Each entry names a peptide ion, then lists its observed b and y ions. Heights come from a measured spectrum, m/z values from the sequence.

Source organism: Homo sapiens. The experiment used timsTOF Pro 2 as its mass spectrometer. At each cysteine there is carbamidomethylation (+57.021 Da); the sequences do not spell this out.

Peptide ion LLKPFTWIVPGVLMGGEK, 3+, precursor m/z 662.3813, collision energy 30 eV
390.198,65 y4
443.763,59 b7(2+)
444.236,87 y9(2+)
493.771,75 y10(2+)
500.305,77 b8(2+)
521.239,46 y5
549.839,100 b9(2+)
634.323,28 y6
700.439,48 b6
733.391,71 y7
790.413,73 y8
886.519,47 b7
887.466,80 y9
986.534,21 y10
999.603,40 b8
1098.671,49 b9
1099.618,39 y11

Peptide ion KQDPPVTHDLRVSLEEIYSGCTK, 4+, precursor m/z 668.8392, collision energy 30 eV
358.158,83 y6(2+)
372.188,66 b3
465.213,44 y4
469.241,57 b4
479.221,22 y8(2+)
509.751,20 b9(2+)
543.742,78 y9(2+)
552.245,69 y5
665.362,35 b6
715.308,92 y6
737.394,32 b13(2+)
766.409,32 b7
793.936,100 b14(2+)
828.392,20 y7
885.441,67 y15(2+)
922.979,74 b16(2+)
953.970,59 y16(2+)
957.435,52 y8
979.521,63 b17(2+)
1018.495,25 b9
1061.052,50 b18(2+)
1086.477,27 y9
1102.554,76 y19(2+)
1133.079,75 b20(2+)

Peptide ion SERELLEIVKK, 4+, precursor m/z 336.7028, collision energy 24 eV
275.208,74 y2
374.276,64 y3
502.226,44 b4
615.310,78 b5
616.403,100 y5

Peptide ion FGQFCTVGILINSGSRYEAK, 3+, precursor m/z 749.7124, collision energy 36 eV
333.156,58 b3
619.330,40 y11(2+)
640.255,48 b5
675.872,61 y12(2+)
704.383,37 y13(2+)
741.302,25 b6
753.389,26 y6
753.917,35 y14(2+)
804.441,62 y15(2+)
810.410,32 y7
869.441,51 b16(2+)
884.457,100 y16(2+)
897.442,30 y8
957.991,88 y17(2+)
1010.476,41 b9
1011.485,15 y9
1015.494,54 b18(2+)
1050.531,48 y19(2+)
1051.012,45 b19(2+)
1124.569,35 y10
1237.654,25 y11

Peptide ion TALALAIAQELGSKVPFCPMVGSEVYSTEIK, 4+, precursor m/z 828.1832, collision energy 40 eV
286.176,40 b3
357.213,55 b4
389.239,36 y3
470.297,42 b5
490.287,27 y4
528.266,47 y9(2+)
541.334,77 b6
577.319,35 y5
606.311,31 y11(2+)
654.419,66 b7
684.398,46 b14(2+)
720.358,73 y13(2+)
725.456,45 b8
733.932,45 b15(2+)
740.383,71 y6
782.459,36 b16(2+)
800.373,26 y14(2+)
839.451,52 y7
853.514,43 b9
968.494,40 y8
971.968,40 y17(2+)
982.557,43 b10
984.535,44 b19(2+)
1055.526,56 y9
1095.641,27 b11
1108.042,74 y20(2+)
1112.547,100 y10
1211.615,38 y11
1229.106,29 y22(2+)
1239.694,31 b13
1342.656,35 y12
1385.196,42 y25(2+)
1420.714,18 y26(2+)
1439.709,15 y13
1466.858,43 b15

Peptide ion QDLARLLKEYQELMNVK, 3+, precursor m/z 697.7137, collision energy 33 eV
244.093,39 b2
349.203,68 b6(2+)
360.224,41 y3
405.745,42 b7(2+)
469.793,42 b8(2+)
491.265,32 y4
534.314,63 b9(2+)
577.282,48 y9(2+)
584.315,47 b5
604.349,29 y5
615.846,47 b10(2+)
697.399,60 b6
697.871,45 y11(2+)
733.391,28 y6
744.396,100 b12(2+)
810.483,51 b7
861.450,29 y7
866.459,34 b14(2+)
867.982,42 y14(2+)
923.480,36 b15(2+)
924.524,26 y15(2+)
938.578,31 b8
973.014,17 b16(2+)
982.038,45 y16(2+)
1024.513,28 y8
1067.621,11 b9
1153.556,22 y9
1281.651,4 y10

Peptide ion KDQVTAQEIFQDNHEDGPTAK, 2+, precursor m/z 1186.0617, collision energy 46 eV
473.272,99 y5
572.304,8 b5
771.400,35 b7
900.442,50 b8
1211.529,8 y11
1358.597,100 y12